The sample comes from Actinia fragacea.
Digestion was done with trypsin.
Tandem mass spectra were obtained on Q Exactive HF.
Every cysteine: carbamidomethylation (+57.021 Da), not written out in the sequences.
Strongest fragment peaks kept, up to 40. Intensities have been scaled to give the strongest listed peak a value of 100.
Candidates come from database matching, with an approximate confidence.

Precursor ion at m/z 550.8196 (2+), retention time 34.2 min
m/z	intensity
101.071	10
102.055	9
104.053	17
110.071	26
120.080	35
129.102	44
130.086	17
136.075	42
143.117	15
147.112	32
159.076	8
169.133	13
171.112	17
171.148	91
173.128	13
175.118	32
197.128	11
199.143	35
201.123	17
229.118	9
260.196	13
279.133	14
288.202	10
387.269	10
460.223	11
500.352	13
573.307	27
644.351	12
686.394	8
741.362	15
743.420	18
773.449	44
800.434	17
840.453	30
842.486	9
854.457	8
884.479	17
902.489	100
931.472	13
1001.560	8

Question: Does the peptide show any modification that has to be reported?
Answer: None to report.

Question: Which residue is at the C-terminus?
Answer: R, arginine.

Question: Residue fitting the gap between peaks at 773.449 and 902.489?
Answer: The gap comes to 129.040. The residue that fits is glutamate (E), residue mass 129.043.

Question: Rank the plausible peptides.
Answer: VVEGSEIVLR
Assignment confidence: 99%

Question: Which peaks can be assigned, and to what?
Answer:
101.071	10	unknown
102.055	9	imm. E
104.053	17	unknown
110.071	26	unknown
120.080	35	unknown
129.102	44	unknown
130.086	17	unknown
136.075	42	unknown
143.117	15	unknown
147.112	32	unknown
159.076	8	unknown
169.133	13	unknown
171.112	17	unknown
171.148	91	a2
173.128	13	unknown
175.118	32	y1
197.128	11	unknown
199.143	35	b2
201.123	17	int VE-CO
229.118	9	int VE
260.196	13	unknown
279.133	14	unknown
288.202	10	y2
387.269	10	y3
460.223	11	unknown
500.352	13	y4
573.307	27	unknown
644.351	12	unknown
686.394	8	unknown
741.362	15	unknown
743.420	18	unknown
773.449	44	y7
800.434	17	unknown
840.453	30	unknown
842.486	9	unknown
854.457	8	unknown
884.479	17	y8-H2O
902.489	100	y8
931.472	13	unknown
1001.560	8	y9

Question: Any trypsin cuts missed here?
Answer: Missed sites: 0.

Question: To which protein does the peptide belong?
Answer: Hemicentin-1-like (LOC116295302, A0A6P8I233, Actinia tenebrosa), residues 448 to 457; number of other genes with the same peptide: 1.

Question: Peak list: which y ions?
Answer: y1, y2, y3, y4, y7, y8 and y9.

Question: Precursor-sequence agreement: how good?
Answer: That is an error of +0.8 ppm, since the calculated m/z is 550.8191.